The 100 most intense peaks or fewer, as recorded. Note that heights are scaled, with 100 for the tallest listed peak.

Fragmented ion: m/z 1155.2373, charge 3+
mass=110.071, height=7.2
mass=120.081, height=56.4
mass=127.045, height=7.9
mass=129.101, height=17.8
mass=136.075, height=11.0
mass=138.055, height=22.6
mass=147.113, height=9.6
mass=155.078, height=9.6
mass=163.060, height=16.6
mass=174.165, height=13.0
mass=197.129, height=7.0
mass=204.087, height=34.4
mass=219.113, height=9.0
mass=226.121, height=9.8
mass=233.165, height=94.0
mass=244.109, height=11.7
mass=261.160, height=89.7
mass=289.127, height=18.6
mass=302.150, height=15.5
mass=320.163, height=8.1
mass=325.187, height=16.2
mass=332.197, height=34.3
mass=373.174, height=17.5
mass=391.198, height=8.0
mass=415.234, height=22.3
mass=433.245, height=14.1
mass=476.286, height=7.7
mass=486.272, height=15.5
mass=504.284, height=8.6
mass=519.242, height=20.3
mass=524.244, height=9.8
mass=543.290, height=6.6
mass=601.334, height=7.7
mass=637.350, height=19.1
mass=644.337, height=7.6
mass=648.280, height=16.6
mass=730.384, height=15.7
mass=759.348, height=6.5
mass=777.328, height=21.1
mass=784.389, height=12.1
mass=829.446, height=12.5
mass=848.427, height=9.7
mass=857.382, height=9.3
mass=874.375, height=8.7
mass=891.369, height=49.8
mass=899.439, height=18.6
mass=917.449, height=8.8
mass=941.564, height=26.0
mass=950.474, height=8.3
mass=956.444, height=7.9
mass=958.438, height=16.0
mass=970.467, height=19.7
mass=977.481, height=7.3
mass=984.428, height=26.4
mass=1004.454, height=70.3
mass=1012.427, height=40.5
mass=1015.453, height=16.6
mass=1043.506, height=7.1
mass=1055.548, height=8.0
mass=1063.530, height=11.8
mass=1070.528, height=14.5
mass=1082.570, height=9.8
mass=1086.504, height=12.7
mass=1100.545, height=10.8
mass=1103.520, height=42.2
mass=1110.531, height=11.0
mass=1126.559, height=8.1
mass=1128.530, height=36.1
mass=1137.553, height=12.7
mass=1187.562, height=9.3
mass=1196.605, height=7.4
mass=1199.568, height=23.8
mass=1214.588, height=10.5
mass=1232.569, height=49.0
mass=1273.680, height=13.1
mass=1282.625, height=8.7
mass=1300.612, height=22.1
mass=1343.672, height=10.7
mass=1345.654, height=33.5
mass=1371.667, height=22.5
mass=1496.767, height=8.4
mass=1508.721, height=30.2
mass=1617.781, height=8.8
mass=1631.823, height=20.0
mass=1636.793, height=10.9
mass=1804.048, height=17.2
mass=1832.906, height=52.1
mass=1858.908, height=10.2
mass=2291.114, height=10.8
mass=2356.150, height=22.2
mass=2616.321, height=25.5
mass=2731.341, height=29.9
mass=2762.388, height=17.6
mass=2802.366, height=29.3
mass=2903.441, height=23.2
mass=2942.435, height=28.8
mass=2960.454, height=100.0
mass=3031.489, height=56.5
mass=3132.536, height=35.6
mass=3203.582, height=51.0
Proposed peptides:
1) LFATAGTADFISEHGIPVQYLEVLNEENEEK	confident
Modifications: none
Bond coverage: 22 of 30
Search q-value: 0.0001
Neutral mass: 3462.690 Da
Fragment ions:
- 110.071: imm. H
- 120.081: imm. F
- 136.075: imm. Y
- 147.113: y(1)
- 197.129: internal PV
- 219.113: internal FA
- 233.165: a(2)
- 261.160: b(2)
- 302.150: internal FAT-H2O
- 320.163: internal FAT
- 325.187: internal PVQ
- 332.197: b(3)
- 391.198: internal VQY
- 415.234: b(4)-H2O
- 433.245: b(4)
- 476.286: a(5)
- 486.272: b(5)-H2O
- 504.284: b(5)
- 519.242: y(4)
- 543.290: b(6)-H2O
- 601.334: internal PVQYL
- 644.337: b(7)-H2O
- 648.280: y(5)
- 730.384: internal PVQYLE
- 777.328: y(6)
- 848.427: b(9)
- 891.369: y(7)
- 977.481: b(10)-H2O
- 1004.454: y(8)
- 1070.528: y(18)++
- 1086.504: y(9)-NH3
- 1103.520: y(9)
- 1126.559: y(19)-NH3++
- 1232.569: y(10)
- 1345.654: y(11)
- 1508.721: y(12)
- 1631.823: b(16)
- 1636.793: y(13)
- 1832.906: y(15)
- 2356.150: y(20)
- 2616.321: y(22)
- 2731.341: y(23)
- 2802.366: y(24)
- 2903.441: y(25)
- 2942.435: y(26)-H2O
- 2960.454: y(26)
- 3031.489: y(27)
- 3132.536: y(28)
- 3203.582: y(29)

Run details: enzyme=trypsin.